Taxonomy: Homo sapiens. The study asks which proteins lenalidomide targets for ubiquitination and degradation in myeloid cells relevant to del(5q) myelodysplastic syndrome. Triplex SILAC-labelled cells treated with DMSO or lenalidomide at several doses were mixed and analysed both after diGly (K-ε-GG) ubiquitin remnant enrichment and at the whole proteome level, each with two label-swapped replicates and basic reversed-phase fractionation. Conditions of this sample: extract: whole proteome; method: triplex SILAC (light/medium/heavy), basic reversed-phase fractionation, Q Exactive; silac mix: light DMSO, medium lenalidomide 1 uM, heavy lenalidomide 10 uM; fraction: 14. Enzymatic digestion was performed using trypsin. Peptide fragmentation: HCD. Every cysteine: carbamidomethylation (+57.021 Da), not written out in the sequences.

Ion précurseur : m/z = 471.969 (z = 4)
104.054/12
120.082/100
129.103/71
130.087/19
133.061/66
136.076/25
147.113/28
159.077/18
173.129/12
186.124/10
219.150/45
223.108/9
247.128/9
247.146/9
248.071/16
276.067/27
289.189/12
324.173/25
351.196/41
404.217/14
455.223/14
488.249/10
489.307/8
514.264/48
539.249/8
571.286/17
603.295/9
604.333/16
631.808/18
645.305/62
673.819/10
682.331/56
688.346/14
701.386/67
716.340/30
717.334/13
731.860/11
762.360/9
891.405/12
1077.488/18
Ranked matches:
#1 DCFVTGKWEDDKDAAK: 99%
Chemical formula: C81H121N21O29S; Calculated mass: 1883.8360 Da; Cleavages seen: 12 of 15; From protein: Ribosome biogenesis protein BMS1 homolog (BMS1, Q14692); Location: 756-771; Species: Homo sapiens; Stretches of unproven order: D1-C2, D11-K12
Peak labels: 120.08 [imm. F], 129.10 [y1-H2O], 130.09 [y1-NH3], 147.11 [y1], 159.08 [int TG], 186.12 [int GK], 219.15 [int FV-CO], 247.15 [int FV], 248.07 [a2], 276.07 [b2], 289.19 [y3], 324.17 [y6^2], 404.22 [y4], 455.22 [y12^3], 488.25 [y13^3], 539.25 [y9^2], 603.30 [y10^2], 631.81 [y11^2], 673.82 [y12-NH3^2], 682.33 [y12^2], 731.86 [y13^2], 762.36 [y7], 891.41 [y8], 1077.49 [y9]
Another precursor seems to contribute: ERLDMAPDTLQK, charge 3, m/z 472.91; its peaks: 489.31 [y4], 514.26 [b4], 604.33 [y5], 645.31 [b5], 701.39 [y6], 716.34 [b6]